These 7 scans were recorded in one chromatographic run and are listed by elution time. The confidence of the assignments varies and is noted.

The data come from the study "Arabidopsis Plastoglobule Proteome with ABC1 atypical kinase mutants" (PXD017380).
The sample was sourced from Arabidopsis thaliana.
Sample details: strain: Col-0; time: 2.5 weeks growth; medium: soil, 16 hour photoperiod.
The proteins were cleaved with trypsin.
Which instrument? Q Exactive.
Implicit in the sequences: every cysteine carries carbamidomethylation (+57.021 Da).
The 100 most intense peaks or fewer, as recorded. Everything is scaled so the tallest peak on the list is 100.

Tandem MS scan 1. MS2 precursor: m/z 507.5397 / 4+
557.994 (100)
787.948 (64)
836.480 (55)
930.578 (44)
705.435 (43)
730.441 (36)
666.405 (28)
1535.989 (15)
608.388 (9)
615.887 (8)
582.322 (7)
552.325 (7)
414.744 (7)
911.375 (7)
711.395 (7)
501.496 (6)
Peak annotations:
| m/z | ion |
|---|---|
| 557.994 | y17^3 |
| 608.388 | y6 |
| 615.887 | y12^2 |
| 666.405 | y13^2 |
| 705.435 | y7 |
| 730.441 | y15^2 |
| 787.948 | y16^2 |
| 836.480 | y17^2 |
| 930.578 | y9 |
Peptide: AAAAAPDGATATKPKPPPIGPK
Match confidence: 90%
Modified residues: none; Formula: C91H151N25O27; Observed mass: 2026.130 Da

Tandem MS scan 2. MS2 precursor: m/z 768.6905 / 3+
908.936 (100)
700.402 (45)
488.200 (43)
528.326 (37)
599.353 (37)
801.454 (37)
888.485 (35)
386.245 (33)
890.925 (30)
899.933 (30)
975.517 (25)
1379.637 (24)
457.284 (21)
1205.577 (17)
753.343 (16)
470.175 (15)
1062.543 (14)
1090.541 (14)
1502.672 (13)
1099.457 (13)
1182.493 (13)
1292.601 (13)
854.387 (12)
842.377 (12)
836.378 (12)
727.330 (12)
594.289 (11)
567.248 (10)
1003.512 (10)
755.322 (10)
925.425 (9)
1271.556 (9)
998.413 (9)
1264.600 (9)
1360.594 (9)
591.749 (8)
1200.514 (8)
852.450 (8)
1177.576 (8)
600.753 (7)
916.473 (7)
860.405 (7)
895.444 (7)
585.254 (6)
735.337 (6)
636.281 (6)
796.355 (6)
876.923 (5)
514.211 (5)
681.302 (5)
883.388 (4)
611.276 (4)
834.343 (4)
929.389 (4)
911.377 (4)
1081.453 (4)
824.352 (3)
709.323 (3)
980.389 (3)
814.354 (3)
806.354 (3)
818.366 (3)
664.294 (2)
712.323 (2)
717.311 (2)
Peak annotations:
| m/z | ion |
|---|---|
| 386.245 | y4 |
| 457.284 | y5 |
| 488.200 | b5 |
| 567.248 | b6-H2O |
| 585.254 | b6 |
| 599.353 | y7 |
| 664.294 | b7-H2O |
| 700.402 | y8 |
| 735.337 | b8-H2O |
| 753.343 | b8 |
| 801.454 | y9 |
| 836.378 | b9-H2O |
| 854.387 | b9 |
| 860.405 | y19^2 |
| 888.485 | y10 |
| 899.933 | y20-H2O^2 |
| 908.936 | y20^2 |
| 925.425 | b10 |
| 975.517 | y11 |
| 1062.543 | y12 |
| 1177.576 | y13 |
| 1292.601 | y14 |
| 1379.637 | y15 |
Peptide: AAEDTPPATASS(+27.99)DSSSTTAAAAPAK
Match confidence: 30%
Runners-up: AAEDTPPATASSDS(+27.99)SSTTAAAAPAK (25%); AAEDTPPATASSDSS(+27.99)STTAAAAPAK (15%); AAEDTPPATAS(+27.99)SDSSSTTAAAAPAK (10%); anything else (20%)
Observed mass: 2303.050 Da

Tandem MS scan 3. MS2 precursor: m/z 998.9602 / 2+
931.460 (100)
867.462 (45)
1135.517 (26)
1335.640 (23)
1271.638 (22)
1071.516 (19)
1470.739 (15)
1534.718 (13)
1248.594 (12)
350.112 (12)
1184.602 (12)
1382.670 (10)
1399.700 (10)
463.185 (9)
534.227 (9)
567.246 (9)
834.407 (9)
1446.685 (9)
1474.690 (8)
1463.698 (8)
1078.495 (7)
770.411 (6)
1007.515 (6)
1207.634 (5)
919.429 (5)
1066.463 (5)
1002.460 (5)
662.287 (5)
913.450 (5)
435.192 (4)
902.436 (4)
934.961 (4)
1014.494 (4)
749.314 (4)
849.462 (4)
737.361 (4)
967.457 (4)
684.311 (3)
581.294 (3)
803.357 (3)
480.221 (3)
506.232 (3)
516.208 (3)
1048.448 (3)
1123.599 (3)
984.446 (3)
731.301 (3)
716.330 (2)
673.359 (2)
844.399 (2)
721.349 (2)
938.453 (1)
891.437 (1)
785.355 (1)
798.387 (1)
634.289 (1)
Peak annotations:
| m/z | ion |
|---|---|
| 435.192 | a4 |
| 463.185 | b4 |
| 506.232 | a5 |
| 516.208 | b5-H2O |
| 534.227 | b5 |
| 581.294 | int. PPGLSE |
| 634.289 | a6 |
| 662.287 | b6 |
| 721.349 | y7 |
| 731.301 | b7-H2O |
| 749.314 | b7 |
| 844.399 | b8-H2O |
| 919.429 | b9 |
| 1078.495 | y10 |
| 1135.517 | y11 |
| 1248.594 | y12 |
| 1335.640 | y13 |
| 1382.670 | b14-CH4SO |
| 1446.685 | b14 |
| 1463.698 | y14 |
| 1534.718 | y15 |
Peptide: M(+15.99)SDLAQSLGM(+31.99)PPGLSEGMK
Match confidence: 35%
Runners-up: anything else (65%)
Observed mass: 1995.906 Da

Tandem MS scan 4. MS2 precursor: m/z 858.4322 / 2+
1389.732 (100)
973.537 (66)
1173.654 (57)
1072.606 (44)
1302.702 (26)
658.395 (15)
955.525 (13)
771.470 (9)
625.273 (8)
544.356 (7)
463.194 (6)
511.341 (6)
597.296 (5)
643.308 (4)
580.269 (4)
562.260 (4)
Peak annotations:
| m/z | ion |
|---|---|
| 544.356 | y5 |
| 658.395 | y6 |
| 771.470 | y7 |
| 955.525 | y9-H2O |
| 973.537 | y9 |
| 1072.606 | y10 |
| 1173.654 | y11 |
| 1302.702 | y12 |
| 1389.732 | y13 |
Peptide: YYSETVS(+27.99)SLNNVLAK
Match confidence: 45%
Runners-up: YYSETVSS(+27.99)LNNVLAK (45%)
Observed mass: 1714.850 Da

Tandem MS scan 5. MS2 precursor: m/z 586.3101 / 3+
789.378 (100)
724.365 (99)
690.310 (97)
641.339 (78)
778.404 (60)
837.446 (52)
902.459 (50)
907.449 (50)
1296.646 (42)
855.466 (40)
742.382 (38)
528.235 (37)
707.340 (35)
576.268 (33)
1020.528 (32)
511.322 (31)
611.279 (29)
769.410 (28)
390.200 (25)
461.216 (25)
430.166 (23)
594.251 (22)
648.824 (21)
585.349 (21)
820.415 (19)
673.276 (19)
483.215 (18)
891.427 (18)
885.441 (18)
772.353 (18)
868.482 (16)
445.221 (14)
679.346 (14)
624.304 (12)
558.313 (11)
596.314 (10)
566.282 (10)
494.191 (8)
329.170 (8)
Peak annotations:
| m/z | ion |
|---|---|
| 390.200 | y3 |
| 528.235 | b5 |
| 576.268 | y5 |
| 624.304 | b6-NH3 |
| 641.339 | b6 |
| 673.276 | y6-NH3 |
| 690.310 | y6 |
| 724.365 | b7-H2O |
| 742.382 | b7 |
| 772.353 | y7-NH3 |
| 789.378 | y7 |
| 837.446 | b8-H2O |
| 855.466 | b8 |
| 885.441 | y8-NH3 |
| 902.459 | y8 |
Peptide: IGNNEITILVNDAEKN
Match confidence: 90%
Modified residues: none; Formula: C74H125N21O28; Source protein: ATP synthase epsilon chain, chloroplastic (atpE, P09468); Observed mass: 1755.908 Da

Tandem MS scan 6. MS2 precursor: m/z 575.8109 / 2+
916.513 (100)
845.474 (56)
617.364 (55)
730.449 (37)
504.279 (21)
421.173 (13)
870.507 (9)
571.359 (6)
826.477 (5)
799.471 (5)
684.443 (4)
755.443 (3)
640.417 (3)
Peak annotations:
| m/z | ion |
|---|---|
| 421.173 | b4 |
| 504.279 | y4 |
| 617.364 | y5 |
| 730.449 | y6 |
| 845.474 | y7 |
| 916.513 | y8 |
Peptide: SFADIITS(+27.99)IR
Match confidence: 60%
Runners-up: SFADIIT(+27.99)SIR (30%)
Source protein: Cytochrome b559 subunit alpha (psbE, P56779); Observed mass: 1149.607 Da

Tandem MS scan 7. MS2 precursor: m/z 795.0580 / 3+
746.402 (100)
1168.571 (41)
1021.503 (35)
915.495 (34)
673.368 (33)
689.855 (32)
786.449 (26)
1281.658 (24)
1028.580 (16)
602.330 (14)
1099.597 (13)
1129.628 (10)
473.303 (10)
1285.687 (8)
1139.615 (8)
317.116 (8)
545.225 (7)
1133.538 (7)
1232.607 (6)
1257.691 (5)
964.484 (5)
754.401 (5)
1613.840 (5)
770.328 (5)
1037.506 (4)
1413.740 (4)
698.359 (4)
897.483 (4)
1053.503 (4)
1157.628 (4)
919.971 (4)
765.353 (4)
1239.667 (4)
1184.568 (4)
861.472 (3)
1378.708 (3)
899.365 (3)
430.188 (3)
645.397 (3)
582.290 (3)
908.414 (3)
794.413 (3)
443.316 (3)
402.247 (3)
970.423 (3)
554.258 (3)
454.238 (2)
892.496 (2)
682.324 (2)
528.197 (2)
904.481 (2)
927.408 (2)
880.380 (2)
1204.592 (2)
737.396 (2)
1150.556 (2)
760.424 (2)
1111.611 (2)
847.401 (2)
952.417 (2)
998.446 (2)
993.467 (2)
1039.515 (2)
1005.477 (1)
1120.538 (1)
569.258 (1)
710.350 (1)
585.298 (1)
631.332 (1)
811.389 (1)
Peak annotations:
| m/z | ion |
|---|---|
| 317.116 | b3 |
| 402.247 | y3 |
| 430.188 | b4 |
| 528.197 | b5-NH3 |
| 545.225 | b5 |
| 554.258 | int. PQEAQ |
| 585.298 | y5-NH3 |
| 602.330 | y5 |
| 673.368 | y6 |
| 682.324 | int. PQEAQQ |
| 698.359 | y12-H2O^2 |
| 770.328 | b7 |
| 786.449 | y7 |
| 897.483 | y8-H2O |
| 899.365 | b8 |
| 915.495 | y8 |
| 919.971 | y16^2 |
| 952.417 | b9-H2O |
| 970.423 | b9 |
| 1028.580 | y9 |
| 1139.615 | y10-H2O |
| 1157.628 | y10 |
| 1285.687 | y11 |
| 1413.740 | y12 |
| 1613.840 | y14 |
Peptide: NSDIDPQEAQQT(+27.99)LEIAEANLR
Match confidence: 70%
Runners-up: anything else (30%)
Observed mass: 2382.152 Da